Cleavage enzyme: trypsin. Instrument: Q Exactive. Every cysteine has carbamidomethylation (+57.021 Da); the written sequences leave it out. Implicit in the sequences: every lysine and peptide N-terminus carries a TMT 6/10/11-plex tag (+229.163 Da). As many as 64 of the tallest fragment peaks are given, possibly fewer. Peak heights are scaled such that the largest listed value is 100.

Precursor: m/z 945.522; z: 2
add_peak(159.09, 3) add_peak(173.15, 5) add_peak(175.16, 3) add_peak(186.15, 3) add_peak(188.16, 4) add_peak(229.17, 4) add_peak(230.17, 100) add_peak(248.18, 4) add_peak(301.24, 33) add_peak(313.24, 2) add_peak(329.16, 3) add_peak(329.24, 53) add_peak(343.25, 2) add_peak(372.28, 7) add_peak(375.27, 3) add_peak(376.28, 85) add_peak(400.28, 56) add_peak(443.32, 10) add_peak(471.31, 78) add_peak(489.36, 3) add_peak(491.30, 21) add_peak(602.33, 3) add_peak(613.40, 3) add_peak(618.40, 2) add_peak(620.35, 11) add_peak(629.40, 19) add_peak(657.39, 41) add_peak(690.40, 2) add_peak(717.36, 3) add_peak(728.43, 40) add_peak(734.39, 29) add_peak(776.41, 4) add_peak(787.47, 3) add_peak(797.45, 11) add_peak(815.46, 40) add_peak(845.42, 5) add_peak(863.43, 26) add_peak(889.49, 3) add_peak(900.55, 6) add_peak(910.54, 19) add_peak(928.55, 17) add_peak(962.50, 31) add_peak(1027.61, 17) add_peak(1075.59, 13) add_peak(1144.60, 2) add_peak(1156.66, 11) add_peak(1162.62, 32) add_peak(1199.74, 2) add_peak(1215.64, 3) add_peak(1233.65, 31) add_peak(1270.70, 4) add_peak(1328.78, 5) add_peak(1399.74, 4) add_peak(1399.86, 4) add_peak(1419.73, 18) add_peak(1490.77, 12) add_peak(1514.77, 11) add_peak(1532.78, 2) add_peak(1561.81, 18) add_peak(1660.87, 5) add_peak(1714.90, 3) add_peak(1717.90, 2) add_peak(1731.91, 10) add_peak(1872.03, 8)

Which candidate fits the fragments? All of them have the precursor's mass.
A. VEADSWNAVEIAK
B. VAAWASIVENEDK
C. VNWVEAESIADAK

Best fit: B
Matched b and y ions per candidate: 4 for A, 24 for B and 7 for C.

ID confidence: 0.99
Annotation: 159.09 is imm. W, 230.17 is tag ion, 301.24 is a1, 329.16 is internal AAW, 329.24 is b1, 372.28 is a2, 376.28 is y1, 400.28 is b2, 443.32 is a3, 471.31 is b3, 491.30 is y2, 602.33 is y3-H2O, 620.35 is y3, 629.40 is a4, 657.39 is b4, 717.36 is y4-NH3, 728.43 is b5, 734.39 is y4, 787.47 is a6, 797.45 is b6-H2O, 815.46 is b6, 845.42 is y5-H2O, 863.43 is y5, 900.55 is a7, 910.54 is b7-H2O, 928.55 is b7, 962.50 is y6, 1027.61 is b8, 1075.59 is y7, 1144.60 is y8-H2O, 1156.66 is b9, 1162.62 is y8, 1215.64 is y9-H2O, 1233.65 is y9, 1270.70 is b10, 1399.74 is b11, 1419.73 is y10, 1490.77 is y11, 1514.77 is b12, 1561.81 is y12